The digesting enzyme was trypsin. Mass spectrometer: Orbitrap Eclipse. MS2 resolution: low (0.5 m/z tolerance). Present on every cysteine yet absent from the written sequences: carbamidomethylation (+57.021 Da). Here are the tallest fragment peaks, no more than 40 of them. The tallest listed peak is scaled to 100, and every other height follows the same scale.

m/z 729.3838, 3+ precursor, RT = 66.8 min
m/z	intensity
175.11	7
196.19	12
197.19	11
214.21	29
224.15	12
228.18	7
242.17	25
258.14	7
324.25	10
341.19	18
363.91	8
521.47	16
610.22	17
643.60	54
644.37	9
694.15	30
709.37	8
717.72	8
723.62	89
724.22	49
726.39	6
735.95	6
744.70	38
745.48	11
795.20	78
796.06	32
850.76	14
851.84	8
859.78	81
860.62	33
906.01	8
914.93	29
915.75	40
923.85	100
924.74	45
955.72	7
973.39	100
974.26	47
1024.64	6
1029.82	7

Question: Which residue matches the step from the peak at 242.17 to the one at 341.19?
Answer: The peaks are 99.02 apart, matching valine (V) with residue mass 99.07.

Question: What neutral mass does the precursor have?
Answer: By the relation M = (m/z − 1.00728) × 3, M is 2185.130 Da.

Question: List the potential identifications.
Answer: QLVQETTTPFPFAPNPSRR (almost certain, 99%)

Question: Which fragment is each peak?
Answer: {"y17²⁺": 973.39, "y16²⁺": 923.85, "prec-H2O³⁺": 723.62, "y15²⁺": 859.78, "y14²⁺": 795.20, "y11²⁺": 643.60, "y13²⁺": 744.70, "y12²⁺": 694.15, "y16-NH3²⁺ or y16-H2O²⁺": 914.93, "a2": 214.21, "b2": 242.17, "b3": 341.19, "y9²⁺": 521.47, "y15-H2O²⁺ or y15-NH3²⁺": 850.76, "b2-H2O": 224.15, "b3-NH3": 324.25, "y6²⁺": 363.91, "y6-NH3": 709.37, "y4²⁺": 258.14, "y1": 175.11, "y18²⁺": 1029.82, "y6": 726.39, "y9-NH3": 1024.64}

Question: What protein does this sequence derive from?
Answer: Uncharacterized protein (TGME49_244470, S8GFE9), residues 895 to 913.

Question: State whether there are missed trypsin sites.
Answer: Missed sites: 1, after R18.